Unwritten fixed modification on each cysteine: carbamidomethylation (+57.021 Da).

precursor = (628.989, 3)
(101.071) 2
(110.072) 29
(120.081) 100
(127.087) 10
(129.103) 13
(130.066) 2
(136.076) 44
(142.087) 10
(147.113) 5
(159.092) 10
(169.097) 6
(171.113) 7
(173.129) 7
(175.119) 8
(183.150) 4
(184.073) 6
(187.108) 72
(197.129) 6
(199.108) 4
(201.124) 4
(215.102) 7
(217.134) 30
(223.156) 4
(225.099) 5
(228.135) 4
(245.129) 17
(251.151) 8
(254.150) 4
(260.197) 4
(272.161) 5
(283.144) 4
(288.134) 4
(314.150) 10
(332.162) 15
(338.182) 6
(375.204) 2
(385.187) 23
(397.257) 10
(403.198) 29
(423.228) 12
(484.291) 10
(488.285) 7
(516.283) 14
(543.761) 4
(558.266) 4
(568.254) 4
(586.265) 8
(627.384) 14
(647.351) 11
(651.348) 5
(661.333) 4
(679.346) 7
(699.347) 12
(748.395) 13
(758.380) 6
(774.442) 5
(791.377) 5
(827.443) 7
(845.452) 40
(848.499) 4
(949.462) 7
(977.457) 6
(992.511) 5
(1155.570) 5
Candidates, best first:
- DVPFSAIYFPTYSHLK | 99%
Mods: none
Chemical formula: C92H129N19O24
Calculated monoisotopic mass: 1883.9458 Da
Intensity explained: 76%
Bond coverage: 10 of 15
Protein's organism: Neurospora crassa
Precursor neutral mass: 1883.945 Da
Stretches of unproven order: D1-V2, P3-I7
What each peak is: 147.11 (y1), 260.20 (y2), 397.26 (y3), 484.29 (y4), 647.35 (y5), 748.40 (y6), 845.45 (y7), 423.23 (y7++), 992.51 (y8), 1155.57 (y9), 215.10 (b2), 129.10 (y1-H2O), 827.44 (y7-H2O), 187.11 (a2), 171.11 (int. PT-CO), 197.13 (int. VP), 199.11 (int. PT), 217.13 (int. PF-CO), 223.16 (int. HL-CO), 225.10 (int. SH), 245.13 (int. PF), 251.15 (int. HL), 254.15 (int. SAI-H2O), 272.16 (int. SAI), 314.15 (int. PFS-H2O), 332.16 (int. PFS), 338.18 (int. SHL), 403.20 (int. PFSA), 516.28 (int. PFSAI), 586.27 (int. PTYSH), 679.35 (int. PFSAIY), 699.35 (int. PTYSHL), 110.07 (immonium H), 120.08 (immonium F), 136.08 (immonium Y)

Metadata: Material from Neurospora crassa was analysed. Recorded for this sample: strain: FGSC 2489; genotype: wild type; medium: Vogel's salts, pre-grown on 2% sucrose; treatment: D-galacturonic acid + L-rhamnose; dose: 1 mM each; time: 2 minute. Proteins were subjected to digestion with trypsin. Spectra were acquired on Q Exactive.